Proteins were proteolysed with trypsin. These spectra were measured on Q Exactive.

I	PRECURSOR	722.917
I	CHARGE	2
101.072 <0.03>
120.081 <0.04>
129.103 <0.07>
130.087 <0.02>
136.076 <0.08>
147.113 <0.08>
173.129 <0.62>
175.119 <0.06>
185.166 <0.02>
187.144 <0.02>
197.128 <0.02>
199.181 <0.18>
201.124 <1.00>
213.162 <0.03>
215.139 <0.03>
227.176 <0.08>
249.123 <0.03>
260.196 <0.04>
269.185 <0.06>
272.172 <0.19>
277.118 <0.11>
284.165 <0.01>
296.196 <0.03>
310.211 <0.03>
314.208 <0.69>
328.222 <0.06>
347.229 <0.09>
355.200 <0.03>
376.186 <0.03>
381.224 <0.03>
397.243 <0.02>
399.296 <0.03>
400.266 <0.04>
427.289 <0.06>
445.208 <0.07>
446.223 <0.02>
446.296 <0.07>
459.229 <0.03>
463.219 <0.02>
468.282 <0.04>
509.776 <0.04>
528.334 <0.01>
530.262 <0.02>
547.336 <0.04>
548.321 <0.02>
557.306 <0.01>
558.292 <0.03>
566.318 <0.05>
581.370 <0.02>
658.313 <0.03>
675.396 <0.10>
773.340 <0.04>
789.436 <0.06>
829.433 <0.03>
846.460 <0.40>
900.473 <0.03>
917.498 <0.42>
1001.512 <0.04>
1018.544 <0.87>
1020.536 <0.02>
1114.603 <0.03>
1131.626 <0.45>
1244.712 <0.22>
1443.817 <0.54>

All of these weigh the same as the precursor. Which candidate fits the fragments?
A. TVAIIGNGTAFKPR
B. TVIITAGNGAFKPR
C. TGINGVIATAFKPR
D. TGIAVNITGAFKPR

TVIITAGNGAFKPR, listed as B.

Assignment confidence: 99%
Peak annotations:
175.119 y1
272.172 y2
400.266 y3
547.336 y4
675.396 y6
789.436 y7
846.460 y8
917.498 y9
1018.544 y10
509.776 y10^2
1131.626 y11
566.318 y11^2
1244.712 y12
201.124 b2
314.208 b3
427.289 b4
528.334 b5
829.433 y8-NH3
900.473 y9-NH3
1001.512 y10-NH3
1114.603 y11-NH3
557.306 y11-H2O^2
296.196 b3-H2O
581.370 b6-H2O
173.129 a2
399.296 a4
185.166 int. VI-CO
187.144 int. IT-CO
197.128 int. IT-H2O
199.181 int. II-CO
213.162 int. VI
215.139 int. IT
227.176 int. II
310.211 int. IIT-H2O
328.222 int. IIT
120.081 imm F